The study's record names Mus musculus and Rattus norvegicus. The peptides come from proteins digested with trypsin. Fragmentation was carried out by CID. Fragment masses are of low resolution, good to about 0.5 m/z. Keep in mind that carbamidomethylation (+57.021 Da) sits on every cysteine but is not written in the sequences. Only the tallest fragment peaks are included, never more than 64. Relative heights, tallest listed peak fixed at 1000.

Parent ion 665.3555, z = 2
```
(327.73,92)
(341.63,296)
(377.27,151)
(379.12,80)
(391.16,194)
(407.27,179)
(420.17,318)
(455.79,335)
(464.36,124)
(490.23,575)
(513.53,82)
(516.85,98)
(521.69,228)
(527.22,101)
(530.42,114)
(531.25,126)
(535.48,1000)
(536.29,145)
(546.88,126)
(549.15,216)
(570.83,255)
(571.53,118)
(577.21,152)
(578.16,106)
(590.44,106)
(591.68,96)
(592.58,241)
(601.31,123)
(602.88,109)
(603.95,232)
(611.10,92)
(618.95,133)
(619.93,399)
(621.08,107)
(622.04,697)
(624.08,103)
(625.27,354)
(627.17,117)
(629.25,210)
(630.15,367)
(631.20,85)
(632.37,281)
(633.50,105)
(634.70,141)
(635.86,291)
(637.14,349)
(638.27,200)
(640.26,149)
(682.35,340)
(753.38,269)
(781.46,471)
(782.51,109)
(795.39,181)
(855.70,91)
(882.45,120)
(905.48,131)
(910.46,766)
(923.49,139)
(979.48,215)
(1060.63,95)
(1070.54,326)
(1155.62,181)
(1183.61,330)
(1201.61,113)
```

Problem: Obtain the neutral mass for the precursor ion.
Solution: 1328.696 Da. Working: subtract the proton mass 1.00728 from the m/z, then multiply by 2.

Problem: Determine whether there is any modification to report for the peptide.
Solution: No, none to report.

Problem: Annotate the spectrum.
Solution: {"b7+": 910.46, "b6+": 781.46, "b5+": 682.35, "b7++": 455.79, "b9+": 1183.61, "b8+": 1070.54, "y3+": 420.17, "y4+": 549.15, "y6+": 795.39, "y9-H2O+ or a9+": 1155.62, "b3+": 407.27, "y7+": 923.49, "y7-H2O+": 905.48, "y4-H2O+ or y8++": 531.25, "a7+": 882.45, "b6+ iso1": 782.51, "y8+": 1060.63}

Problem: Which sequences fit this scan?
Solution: RIHQFVECLK
Estimated confidence: high